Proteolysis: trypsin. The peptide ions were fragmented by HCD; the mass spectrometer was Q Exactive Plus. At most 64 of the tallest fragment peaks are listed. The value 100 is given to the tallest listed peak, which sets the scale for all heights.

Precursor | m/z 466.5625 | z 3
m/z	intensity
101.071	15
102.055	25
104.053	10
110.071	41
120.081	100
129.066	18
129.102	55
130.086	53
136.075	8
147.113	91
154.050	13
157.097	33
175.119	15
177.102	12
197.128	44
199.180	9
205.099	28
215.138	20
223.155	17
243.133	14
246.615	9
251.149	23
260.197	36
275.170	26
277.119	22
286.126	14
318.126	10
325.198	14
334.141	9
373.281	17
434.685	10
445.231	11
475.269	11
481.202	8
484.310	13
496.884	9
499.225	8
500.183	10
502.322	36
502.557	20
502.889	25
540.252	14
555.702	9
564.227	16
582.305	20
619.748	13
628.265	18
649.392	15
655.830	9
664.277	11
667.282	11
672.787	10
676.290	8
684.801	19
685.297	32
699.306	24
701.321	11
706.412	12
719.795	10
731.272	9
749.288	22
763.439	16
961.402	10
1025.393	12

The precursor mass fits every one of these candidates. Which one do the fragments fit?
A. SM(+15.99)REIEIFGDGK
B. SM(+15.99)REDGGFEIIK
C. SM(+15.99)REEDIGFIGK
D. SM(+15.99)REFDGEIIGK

B, peptide SM(+15.99)REDGGFEIIK. Per candidate, the matched b and y ions number 3 for A, 12 for B, 3 for C and 5 for D.

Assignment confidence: secure, 99%
Interpreted peaks: 147.113 [y1] | 260.197 [y2] | 373.281 [y3] | 502.322 [y4] | 649.392 [y5] | 325.198 [y5²⁺] | 706.412 [y6] | 763.439 [y7] | 582.305 [y10²⁺] | 318.126 [b5²⁺] | 749.288 [b7] | 1025.393 [b9] | 129.102 [y1-H2O] | 130.086 [y1-NH3] | 484.310 [y4-H2O] | 628.265 [b6-CH4SO] | 731.272 [b7-H2O] | 961.402 [b9-CH4SO] | 445.231 [parent-CH4SO³⁺] | 334.141 [GFE internal] | 102.055 [imm E] | 104.053 [imm M] | 120.081 [imm F]